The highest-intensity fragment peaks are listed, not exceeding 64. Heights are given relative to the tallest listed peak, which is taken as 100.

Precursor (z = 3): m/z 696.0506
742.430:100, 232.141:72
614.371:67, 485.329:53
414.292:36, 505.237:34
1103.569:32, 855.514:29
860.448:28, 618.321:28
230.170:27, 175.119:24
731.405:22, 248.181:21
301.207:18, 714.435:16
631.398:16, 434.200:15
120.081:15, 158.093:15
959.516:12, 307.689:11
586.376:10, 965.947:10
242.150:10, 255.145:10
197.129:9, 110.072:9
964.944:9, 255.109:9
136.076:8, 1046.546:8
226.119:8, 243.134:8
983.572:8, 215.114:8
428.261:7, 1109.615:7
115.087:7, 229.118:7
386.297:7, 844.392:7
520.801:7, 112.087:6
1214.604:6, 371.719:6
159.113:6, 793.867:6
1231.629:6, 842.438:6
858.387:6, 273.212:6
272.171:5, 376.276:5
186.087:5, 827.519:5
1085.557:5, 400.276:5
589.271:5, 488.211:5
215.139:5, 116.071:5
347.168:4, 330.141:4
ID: (tmt)-AIAEQLQGSVELLASDGR
P(correct): 0.99
Other contenders: none close
Mods: a TMT 6/10/11-plex tag on the N-terminus
Elemental formula: C86[13C]4H153N24[15N]O31
Calculated monoisotopic mass: 2085.1269 Da
Error: +1.5 ppm
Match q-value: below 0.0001
Protein: NAD(P)H-quinone oxidoreductase subunit O (ndhO, Q8GIT3)
Order taken from the database: none
Peaks accounted for: 112.087: imm R-NH3 | 158.093: y1-NH3 | 175.119: y1 | 186.087: int(QG) | 215.114: y2-NH3 | 215.139: int(EL-CO) | 229.118: int(VE) | 230.170: whole tag | 232.141: y2 | 242.150: int(QL) | 243.134: int(EL) | 273.212: a1 | 301.207: b1 | 330.141: y3-NH3 | 347.168: y3 | 386.297: a2 | 414.292: b2 | 434.200: y4 | 485.329: b3 | 488.211: y5-NH3 | 505.237: y5 | 586.376: a4 | 614.371: b4 | 618.321: y6 | 714.435: a5 | 731.405: y7 | 742.430: b5 | 827.519: a6 | 842.438: y8-H2O | 855.514: b6 | 860.448: y8 | 959.516: y9 | 983.572: b7 | 1046.546: y10 | 1085.557: y11-H2O | 1103.569: y11 | 1109.615: b9-H2O | 1214.604: y12-NH3 | 1231.629: y12

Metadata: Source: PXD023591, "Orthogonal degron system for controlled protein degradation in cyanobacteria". Sample origin: Synechococcus elongatus PCC 7942 = FACHB-805. Proteins were proteolysed with trypsin.